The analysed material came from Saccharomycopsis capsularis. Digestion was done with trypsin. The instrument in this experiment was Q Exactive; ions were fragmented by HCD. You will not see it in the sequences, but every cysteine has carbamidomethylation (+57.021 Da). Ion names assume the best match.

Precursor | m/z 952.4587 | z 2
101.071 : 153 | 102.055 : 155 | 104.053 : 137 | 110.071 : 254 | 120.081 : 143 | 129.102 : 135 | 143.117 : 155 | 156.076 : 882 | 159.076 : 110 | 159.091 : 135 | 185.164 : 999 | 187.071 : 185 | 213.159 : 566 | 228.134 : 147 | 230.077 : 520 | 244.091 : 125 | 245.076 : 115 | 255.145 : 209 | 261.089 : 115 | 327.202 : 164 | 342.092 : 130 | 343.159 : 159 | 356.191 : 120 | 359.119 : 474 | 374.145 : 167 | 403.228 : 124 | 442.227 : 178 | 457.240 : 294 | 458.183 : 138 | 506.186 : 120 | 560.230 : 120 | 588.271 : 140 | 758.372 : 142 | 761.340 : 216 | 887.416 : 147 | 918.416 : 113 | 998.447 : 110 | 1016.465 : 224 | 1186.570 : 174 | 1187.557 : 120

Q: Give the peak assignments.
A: 102.055: imm E, 104.053: imm M, 110.071: imm H, 120.081: imm F, 156.076: y(1), 159.076: internal EG-CO, 185.164: a(2), 187.071: internal EG, 213.159: b(2), 228.134: internal IN, 230.077: internal ND, 245.076: internal DE, 255.145: y(2), 327.202: b(3), 343.159: internal IND, 356.191: y(3), 359.119: internal NDE, 442.227: b(4), 457.240: y(4), 506.186: internal NDEF, 588.271: y(5), 758.372: y(7), 887.416: y(8), 998.447: y(9)-H2O, 1016.465: y(9), 1186.570: y(11)

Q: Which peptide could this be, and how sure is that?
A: VINDEFGIEEGLMTTVH
Match confidence: 99%

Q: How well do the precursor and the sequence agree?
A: The theoretical value, m/z 952.4589, yields a relative error of -0.3 ppm.

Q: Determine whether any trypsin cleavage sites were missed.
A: No.

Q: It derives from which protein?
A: Glyceraldehyde-3-phosphate dehydrogenase (DASC09_001690, A0AAV5QDP2, Saccharomycopsis crataegensis), residues 160 to 176.

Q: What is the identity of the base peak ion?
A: m/z 185.164 is a(2): the first 2 residues (VI), charge 1+, minus CO.